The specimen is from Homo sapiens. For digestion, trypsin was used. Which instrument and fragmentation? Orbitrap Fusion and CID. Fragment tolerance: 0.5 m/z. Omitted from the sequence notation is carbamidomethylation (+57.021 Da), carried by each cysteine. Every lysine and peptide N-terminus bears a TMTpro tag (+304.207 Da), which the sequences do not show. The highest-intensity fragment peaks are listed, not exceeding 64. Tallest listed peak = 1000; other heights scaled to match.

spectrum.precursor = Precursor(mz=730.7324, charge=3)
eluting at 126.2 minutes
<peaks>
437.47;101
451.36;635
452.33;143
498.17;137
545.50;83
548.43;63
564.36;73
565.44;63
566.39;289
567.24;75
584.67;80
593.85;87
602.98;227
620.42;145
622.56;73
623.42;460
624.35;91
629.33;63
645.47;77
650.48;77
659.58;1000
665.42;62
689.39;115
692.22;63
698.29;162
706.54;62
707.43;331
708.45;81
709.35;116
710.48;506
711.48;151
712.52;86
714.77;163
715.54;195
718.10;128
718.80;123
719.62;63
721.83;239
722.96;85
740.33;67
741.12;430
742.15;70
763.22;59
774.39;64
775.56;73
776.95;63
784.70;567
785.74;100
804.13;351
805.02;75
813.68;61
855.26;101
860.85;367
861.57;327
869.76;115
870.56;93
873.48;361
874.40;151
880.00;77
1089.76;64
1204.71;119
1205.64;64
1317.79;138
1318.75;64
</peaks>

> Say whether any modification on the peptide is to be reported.
No modification to report.

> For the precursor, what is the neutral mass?
Mass (neutral) 2189.175 Da, computed as (m/z − 1.00728) × 3.

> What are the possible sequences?
TLTSPGDLDIYSGDK, high, 99%

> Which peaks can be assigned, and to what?
b_10²⁺ = 659.58; y_1 = 451.36; b_12²⁺ = 784.70; y_4 = 710.48; y_3 = 623.42; b_11²⁺ = 741.12; y_5 = 873.48; b_13-H2O²⁺ = 804.13; b_4 = 707.43; b_6 = 861.57; y_2 = 566.39; b_9²⁺ = 602.98; y_4+i = 711.48; y_5+i = 874.40; b_3 = 620.42; y_1+i = 452.33; b_10 = 1317.79; b_9 = 1204.71; b_4-H2O = 689.39; y_5²⁺ = 437.47; y_3+i = 624.35; b_9-H2O²⁺ = 593.85; b_8²⁺ = 545.50; b_4+i = 708.45; b_10-H2O²⁺ = 650.48; y_2+i = 567.24; b_12-H2O²⁺ = 775.56; b_10+i = 1318.75; b_9+i = 1205.64; b_8 = 1089.76; y_12-H2O²⁺ = 776.95; y_2-H2O = 548.43; y_9²⁺ = 665.42

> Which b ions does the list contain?
b3, b4, b6, b8, b9, b10, b11 and b12.

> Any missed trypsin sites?
There are none.